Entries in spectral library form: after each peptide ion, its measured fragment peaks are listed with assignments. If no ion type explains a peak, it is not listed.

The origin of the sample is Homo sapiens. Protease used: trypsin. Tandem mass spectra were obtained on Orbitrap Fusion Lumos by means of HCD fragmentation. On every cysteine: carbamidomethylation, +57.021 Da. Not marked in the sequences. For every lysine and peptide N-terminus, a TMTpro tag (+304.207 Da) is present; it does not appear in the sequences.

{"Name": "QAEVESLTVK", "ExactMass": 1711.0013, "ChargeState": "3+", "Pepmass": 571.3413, "data": [[173.128,14,"int. SL-CO"],[201.123,5,"int. SL"],[229.118,7,"int. EV"],[305.214,6,"intact tag"],[433.273,14,"b1"],[451.321,100,"y1"],[504.311,16,"b2"],[550.389,37,"y2"],[605.358,4,"a3"],[633.353,77,"b3"],[651.436,43,"y3"],[732.421,38,"b4"],[764.520,4,"y4"],[851.552,6,"y5"],[861.463,28,"b5"],[930.485,32,"b6-H2O"],[948.495,21,"b6"],[1144.615,7,"b8-H2O"]]}
ID confidence: 0.99